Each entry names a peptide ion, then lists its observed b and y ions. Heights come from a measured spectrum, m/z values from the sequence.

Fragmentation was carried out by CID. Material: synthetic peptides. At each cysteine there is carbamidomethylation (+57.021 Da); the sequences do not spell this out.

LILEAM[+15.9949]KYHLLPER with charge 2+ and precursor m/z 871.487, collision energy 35
* 304.162:11 y2
* 340.259:40 b3
* 401.214:1000 y3
* 408.238:4 b7++
* 464.256:11 y7++
* 469.302:41 b4
* 489.770:6 b8++
* 514.298:658 y4
* 528.303:44 y8++
* 540.339:62 b5
* 558.299:18 b9++
* 601.821:47 y9++
* 627.382:455 y5
* 637.340:214 y10++
* 671.384:15 b11++
* 687.375:54 b6
* 701.861:162 y11++
* 719.910:8 b12++
* 758.403:673 y12++
* 764.441:916 y6
* 784.431:21 b13++
* 815.470:200 b7
* 927.505:869 y7
* 978.533:205 b8
* 1055.600:385 y8
* 1115.592:250 b9
* 1202.635:166 y9
* 1228.676:348 b10
* 1273.672:185 y10
* 1341.760:854 b11
* 1402.715:85 y11
* 1438.813:6 b12
* 1515.799:59 y12
* 1567.855:132 b13
* 1628.883:1 y13

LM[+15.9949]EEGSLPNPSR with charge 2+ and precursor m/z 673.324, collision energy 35
* 261.127:60 b2
* 262.151:12 y2
* 342.195:6 y6++
* 359.204:189 y3
* 385.711:1 y7++
* 390.169:39 b3
* 414.222:1 y8++
* 473.247:48 y4
* 478.743:1 y9++
* 519.212:97 b4
* 543.265:6 y10++
* 570.299:1000 y5
* 576.233:27 b5
* 616.782:55 y11++
* 663.265:74 b6
* 683.383:152 y6
* 770.416:82 y7
* 776.349:352 b7
* 827.437:217 y8
* 873.402:10 b8
* 956.480:108 y9
* 987.445:142 b9
* 1084.498:8 b10
* 1085.522:309 y10
* 1171.530:18 b11
* 1232.558:1 y11

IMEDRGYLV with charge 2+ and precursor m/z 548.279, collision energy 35
* 231.170:196 y2
* 245.132:154 b2
* 304.182:8 y5++
* 323.155:1 b5++
* 351.666:2 b6++
* 361.695:2 y6++
* 374.174:45 b3
* 394.234:10 y3
* 426.217:18 y7++
* 433.197:169 b7++
* 451.255:54 y4
* 489.739:1000 b8++
* 491.737:85 y8++
* 607.356:30 y5
* 645.302:60 b5
* 702.324:31 b6
* 722.383:99 y6
* 851.426:759 y7
* 865.387:761 b7
* 978.471:419 b8
* 982.466:96 y8

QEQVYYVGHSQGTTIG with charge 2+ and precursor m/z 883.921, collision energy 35
* 258.108:25 b2
* 290.171:41 y3
* 386.167:93 b3
* 391.219:32 y4
* 429.209:1 y9++
* 448.240:47 y5
* 485.235:95 b4
* 560.275:6 y11++
* 576.299:50 y6
* 596.275:41 b10++
* 648.299:144 b5
* 660.304:41 b11++
* 663.331:70 y7
* 688.815:23 b12++
* 691.341:34 y13++
* 739.339:158 b13++
* 755.370:84 y14++
* 789.863:604 b14++
* 800.390:96 y8
* 811.362:174 b6
* 819.892:264 y15++
* 846.405:1000 b15++
* 857.411:940 y9
* 910.430:230 b7
* 956.480:347 y10
* 967.452:53 b8
* 1104.511:97 b9
* 1119.543:481 y11
* 1191.543:94 b10
* 1282.606:379 y12
* 1319.601:287 b11
* 1376.623:75 b12
* 1381.675:96 y13
* 1477.671:148 b13
* 1509.733:62 y14
* 1578.718:16 b14

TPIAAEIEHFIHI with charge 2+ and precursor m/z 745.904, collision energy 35
* 269.161:26 y2
* 312.192:21 b3
* 382.245:7 y3
* 383.229:47 b4
* 398.211:24 y6++
* 454.266:16 b5
* 481.751:34 b9++
* 519.274:28 y8++
* 529.313:33 y4
* 555.285:61 b10++
* 583.309:45 b6
* 590.311:85 y10++
* 666.372:218 y5
* 680.356:1000 b12++
* 695.380:196 y12++
* 696.393:151 b7
* 795.415:30 y6
* 825.435:44 b8
* 908.499:49 y7
* 962.494:50 b9
* 1037.542:76 y8
* 1108.579:56 y9
* 1109.563:71 b10
* 1179.616:63 y10
* 1222.647:207 b11
* 1292.700:11 y11
* 1359.706:10 b12

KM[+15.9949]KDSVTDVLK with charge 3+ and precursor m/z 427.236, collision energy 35
* 130.602:72 y2++
* 138.572:1 b2++
* 147.113:111 y1
* 202.620:3 b3++
* 237.650:4 y4++
* 260.197:195 y2
* 276.138:45 b2
* 288.174:101 y5++
* 303.649:99 b5++
* 337.708:23 y6++
* 353.184:95 b6++
* 359.265:378 y3
* 381.224:50 y7++
* 403.707:25 b7++
* 404.233:58 b3
* 461.221:306 b8++
* 474.292:227 y4
* 510.755:206 b9++
* 519.260:87 b4
* 567.297:173 b10++
* 575.340:1000 y5
* 576.302:841 y10++
* 606.292:28 b5
* 674.408:71 y6
* 705.360:38 b6
* 761.440:79 y7
* 806.408:8 b7
* 876.467:16 y8
* 921.435:8 b8
* 1004.562:2 y9
* 1020.503:7 b9

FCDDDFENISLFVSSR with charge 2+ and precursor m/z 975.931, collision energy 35
* 308.106:21 b2
* 349.183:181 y3
* 423.133:25 b3
* 448.251:182 y4
* 538.160:40 b4
* 576.306:5 y10++
* 595.320:523 y5
* 653.187:87 b5
* 707.354:5 y12++
* 708.404:201 y6
* 795.436:1000 y7
* 800.256:60 b6
* 822.381:13 y14++
* 902.396:29 y15++
* 908.520:193 y8
* 929.298:104 b7
* 1022.563:274 y9
* 1043.341:56 b8
* 1151.605:240 y10
* 1156.425:395 b9
* 1243.457:61 b10
* 1298.674:133 y11
* 1356.541:151 b11
* 1413.701:79 y12
* 1503.610:80 b12
* 1528.728:39 y13
* 1602.678:125 b13
* 1643.755:116 y14
* 1689.710:13 b14
* 1776.742:12 b15
* 1803.785:1 y15

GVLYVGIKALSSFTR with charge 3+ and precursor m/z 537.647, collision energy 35
* 157.097:33 b2
* 175.119:17 y1
* 212.121:4 y3++
* 255.637:12 y4++
* 270.181:193 b3
* 276.167:52 y2
* 299.153:118 y5++
* 423.235:200 y3
* 433.245:276 b4
* 451.279:4 b9++
* 507.821:281 b10++
* 510.267:347 y4
* 511.803:240 y9++
* 532.313:1 b5
* 540.314:44 y10++
* 589.334:59 b6
* 594.853:92 b12++
* 597.299:867 y5
* 668.387:41 b13++
* 671.380:1000 y12++
* 702.419:137 b7
* 710.383:376 y6
* 718.911:191 b14++
* 777.456:3 y14++
* 781.420:330 y7
* 830.513:39 b8
* 901.551:247 b9
* 909.515:14 y8
* 1014.635:68 b10
* 1022.599:1 y9
* 1079.621:1 y10
* 1101.667:8 b11
* 1178.689:1 y11
* 1188.699:2 b12

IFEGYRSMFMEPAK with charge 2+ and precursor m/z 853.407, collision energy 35
* 261.160:14 b2
* 315.203:381 y3
* 390.202:12 b3
* 427.201:36 y7++
* 427.214:36 b7++
* 444.245:52 y4
* 447.224:18 b4
* 566.268:33 b9++
* 575.286:67 y5
* 610.287:37 b5
* 630.299:26 y10++
* 658.810:191 y11++
* 696.310:31 b11++
* 722.354:116 y6
* 723.331:196 y12++
* 744.836:41 b12++
* 766.388:110 b6
* 780.355:43 b13++
* 940.427:76 y8
* 984.461:109 b8
* 1096.528:34 y9
* 1131.529:171 b9
* 1259.591:10 y10
* 1262.570:245 b10
* 1316.613:47 y11
* 1391.612:1000 b11
* 1445.655:44 y12
* 1488.665:11 b12
* 1559.702:113 b13